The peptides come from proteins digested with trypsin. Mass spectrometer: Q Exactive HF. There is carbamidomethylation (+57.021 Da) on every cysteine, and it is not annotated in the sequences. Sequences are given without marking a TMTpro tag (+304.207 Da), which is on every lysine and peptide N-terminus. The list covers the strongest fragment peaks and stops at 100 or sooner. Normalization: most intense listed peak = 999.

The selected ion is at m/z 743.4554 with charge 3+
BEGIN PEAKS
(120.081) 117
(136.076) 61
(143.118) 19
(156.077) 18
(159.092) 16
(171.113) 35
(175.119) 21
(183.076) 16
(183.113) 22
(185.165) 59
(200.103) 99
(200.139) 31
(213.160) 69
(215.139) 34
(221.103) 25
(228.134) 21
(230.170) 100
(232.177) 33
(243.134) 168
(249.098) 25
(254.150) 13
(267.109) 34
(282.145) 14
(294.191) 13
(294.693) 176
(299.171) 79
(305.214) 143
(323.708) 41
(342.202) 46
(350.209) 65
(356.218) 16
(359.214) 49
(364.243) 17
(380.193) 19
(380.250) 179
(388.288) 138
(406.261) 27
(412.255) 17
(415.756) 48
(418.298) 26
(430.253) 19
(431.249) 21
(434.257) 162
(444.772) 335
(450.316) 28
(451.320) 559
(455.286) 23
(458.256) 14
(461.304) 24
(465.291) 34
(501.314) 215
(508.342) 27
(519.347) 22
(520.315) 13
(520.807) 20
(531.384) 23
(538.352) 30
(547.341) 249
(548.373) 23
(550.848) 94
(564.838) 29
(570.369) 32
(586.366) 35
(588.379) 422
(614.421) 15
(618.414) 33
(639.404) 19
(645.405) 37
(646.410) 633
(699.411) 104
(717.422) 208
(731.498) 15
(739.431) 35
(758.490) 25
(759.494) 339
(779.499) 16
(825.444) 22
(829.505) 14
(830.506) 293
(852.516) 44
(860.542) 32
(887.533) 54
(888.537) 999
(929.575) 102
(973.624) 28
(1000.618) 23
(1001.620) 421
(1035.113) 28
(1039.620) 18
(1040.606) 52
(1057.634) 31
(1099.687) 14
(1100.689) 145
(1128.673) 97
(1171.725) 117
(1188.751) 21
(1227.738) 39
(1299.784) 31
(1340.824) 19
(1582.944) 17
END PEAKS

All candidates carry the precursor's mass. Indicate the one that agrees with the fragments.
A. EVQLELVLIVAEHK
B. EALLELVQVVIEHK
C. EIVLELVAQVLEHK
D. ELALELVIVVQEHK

EIVLELVAQVLEHK, candidate C.

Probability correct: 99%
Annotation: y1+ = 451.320, y2+ = 588.379, y2++ = 294.693, y3+ = 717.422, y3++ = 359.214, y4+ = 830.506, y4++ = 415.756, y5+ = 929.575, y5++ = 465.291, y6+ = 1057.634, y7+ = 1128.673, y7++ = 564.838, y8+ = 1227.738, y9+ = 1340.824, y11+ = 1582.944, b1+ = 434.257, b2+ = 547.341, b3+ = 646.410, b4+ = 759.494, b5+ = 888.537, b6+ = 1001.620, b7+ = 1100.689, b8+ = 1171.725, b9+ = 1299.784, y2-H2O+ = 570.369, y3-H2O+ = 699.411, y3-H2O++ = 350.209, y6-H2O+ = 1039.620, y6-NH3+ = 1040.606, y6-H2O++ = 520.315, y6-NH3++ = 520.807, a1+ = 406.261, a2+ = 519.347, a3+ = 618.414, a4+ = 731.498, a5+ = 860.542, a6+ = 973.624, int. VA-CO = 143.118, int. VA = 171.113, int. IV-CO = 185.165, int. AQ = 200.103, int. QV-CO = 200.139, int. IV = 213.160, int. LE-CO = 215.139, int. QV = 228.134, int. LE = 243.134, int. EH-H2O = 249.098, int. EH = 267.109, int. VAQ = 299.171, int. VLE = 342.202, int. LEL = 356.218, int. LEH = 380.193, int. LVAQ = 412.255, int. IVLE = 455.286, whole tag = 305.214